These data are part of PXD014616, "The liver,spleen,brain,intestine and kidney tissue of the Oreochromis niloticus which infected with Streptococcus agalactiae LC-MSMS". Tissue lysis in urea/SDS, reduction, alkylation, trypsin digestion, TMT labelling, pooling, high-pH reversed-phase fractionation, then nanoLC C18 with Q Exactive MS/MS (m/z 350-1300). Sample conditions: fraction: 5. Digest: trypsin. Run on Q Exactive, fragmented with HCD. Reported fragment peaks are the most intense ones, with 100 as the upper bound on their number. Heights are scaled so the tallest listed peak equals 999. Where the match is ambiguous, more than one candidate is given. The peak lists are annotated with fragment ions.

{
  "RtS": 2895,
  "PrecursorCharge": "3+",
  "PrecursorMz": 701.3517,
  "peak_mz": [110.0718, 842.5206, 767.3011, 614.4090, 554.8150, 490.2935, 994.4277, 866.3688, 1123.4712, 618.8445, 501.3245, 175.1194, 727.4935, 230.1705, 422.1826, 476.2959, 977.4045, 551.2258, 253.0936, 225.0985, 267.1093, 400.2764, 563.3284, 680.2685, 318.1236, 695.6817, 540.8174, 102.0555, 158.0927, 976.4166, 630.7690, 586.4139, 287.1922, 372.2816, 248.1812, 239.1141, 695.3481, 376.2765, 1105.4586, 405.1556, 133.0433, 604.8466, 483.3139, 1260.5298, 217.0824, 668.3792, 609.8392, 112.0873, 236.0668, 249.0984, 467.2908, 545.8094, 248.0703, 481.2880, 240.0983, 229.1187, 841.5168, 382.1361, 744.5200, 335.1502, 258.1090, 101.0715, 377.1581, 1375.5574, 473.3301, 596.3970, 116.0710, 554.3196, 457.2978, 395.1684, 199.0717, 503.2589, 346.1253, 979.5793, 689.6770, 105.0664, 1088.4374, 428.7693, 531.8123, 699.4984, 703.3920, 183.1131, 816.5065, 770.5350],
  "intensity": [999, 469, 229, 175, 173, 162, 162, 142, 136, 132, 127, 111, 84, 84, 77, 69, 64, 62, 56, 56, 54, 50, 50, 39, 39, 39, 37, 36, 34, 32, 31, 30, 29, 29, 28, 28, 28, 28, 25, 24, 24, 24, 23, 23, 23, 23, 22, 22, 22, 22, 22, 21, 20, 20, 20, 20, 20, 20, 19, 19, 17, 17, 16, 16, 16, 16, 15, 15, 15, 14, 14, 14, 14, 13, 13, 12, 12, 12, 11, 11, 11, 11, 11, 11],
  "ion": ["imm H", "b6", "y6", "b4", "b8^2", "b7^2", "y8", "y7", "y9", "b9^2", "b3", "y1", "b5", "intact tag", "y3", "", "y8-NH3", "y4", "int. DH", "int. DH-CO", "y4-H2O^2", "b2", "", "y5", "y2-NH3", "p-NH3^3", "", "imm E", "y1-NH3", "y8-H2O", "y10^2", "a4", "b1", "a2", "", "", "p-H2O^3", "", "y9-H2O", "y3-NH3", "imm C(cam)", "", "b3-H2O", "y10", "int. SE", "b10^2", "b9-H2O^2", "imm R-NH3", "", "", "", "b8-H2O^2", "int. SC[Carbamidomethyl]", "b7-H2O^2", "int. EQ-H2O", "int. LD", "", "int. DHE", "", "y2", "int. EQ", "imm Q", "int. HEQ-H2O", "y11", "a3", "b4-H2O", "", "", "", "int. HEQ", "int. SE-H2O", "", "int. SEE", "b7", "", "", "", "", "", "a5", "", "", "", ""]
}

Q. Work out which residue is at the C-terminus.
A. It is arginine (R).

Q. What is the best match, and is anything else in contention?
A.
- [TMT6plex]-GLTLLDHEQVSEESC[Carbamidomethyl]R [0.99]

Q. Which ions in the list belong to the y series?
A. y1, y2, y3, y4, y5, y6, y7, y8, y9, y10 and y11.